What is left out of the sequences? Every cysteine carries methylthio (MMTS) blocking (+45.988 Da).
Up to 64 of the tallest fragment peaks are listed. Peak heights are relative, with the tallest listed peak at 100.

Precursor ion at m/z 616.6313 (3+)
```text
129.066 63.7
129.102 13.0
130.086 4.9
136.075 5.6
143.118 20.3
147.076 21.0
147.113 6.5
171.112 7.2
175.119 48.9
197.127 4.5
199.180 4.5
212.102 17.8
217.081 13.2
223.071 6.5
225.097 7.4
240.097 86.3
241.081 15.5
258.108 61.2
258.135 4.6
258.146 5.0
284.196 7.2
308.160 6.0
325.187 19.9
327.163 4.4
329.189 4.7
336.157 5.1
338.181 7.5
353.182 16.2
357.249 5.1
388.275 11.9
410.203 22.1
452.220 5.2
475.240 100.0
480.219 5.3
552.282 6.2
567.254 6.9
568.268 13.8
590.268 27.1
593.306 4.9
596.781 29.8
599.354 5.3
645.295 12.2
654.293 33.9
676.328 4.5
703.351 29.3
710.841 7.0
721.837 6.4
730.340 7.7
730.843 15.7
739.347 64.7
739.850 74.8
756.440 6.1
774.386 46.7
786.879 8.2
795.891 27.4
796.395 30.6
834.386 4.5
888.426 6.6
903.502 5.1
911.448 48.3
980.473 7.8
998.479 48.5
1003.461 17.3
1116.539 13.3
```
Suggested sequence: EQIGIDGHSHALDHYR
Confidence: almost certain, 99%
Mods: none
Error: +0.5 ppm
Explained intensity: 75%
Bond coverage: 14 of 15
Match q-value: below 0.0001
Measured neutral mass: 1846.872 Da
Order not shown by the fragments: E1-Q2
Assignments: y3 at 475.240; b2-18 at 240.097; y13^2 13C at 739.850; y13^2 at 739.347; b2 at 258.108; y1 at 175.119; y8 at 998.479; y7 at 911.448; y6 at 774.386; y11^2 at 654.293; y14^2 13C at 796.395; y10^2 at 596.781; y5 at 703.351; y14^2 at 795.891; y4 at 590.268; b4-18 at 410.203; IG-28 internal at 143.118; b3-18 at 353.182; y13-17^2 at 730.843; b2-17 at 241.081; y9^2 at 568.268; y11-18^2 at 645.295; y14-18^2 at 786.879; y8-18 at 980.473; y13-18^2 at 730.340; y2 at 338.181; HS internal at 225.097; IGI internal at 284.196; IG internal at 171.112; y12^2 at 710.841; Imm-Y at 136.075

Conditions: This sample is of Saccharomyces cerevisiae origin. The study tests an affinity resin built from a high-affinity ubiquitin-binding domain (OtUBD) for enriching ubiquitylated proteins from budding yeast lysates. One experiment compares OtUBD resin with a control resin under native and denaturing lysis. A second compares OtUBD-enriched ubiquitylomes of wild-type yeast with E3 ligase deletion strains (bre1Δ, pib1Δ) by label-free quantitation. The sample: material: whole cell lysate, affinity pulldown eluate; medium: YPD; time: mid-exponential phase. Protein cleavage by trypsin. Mass spectrometer: Q Exactive.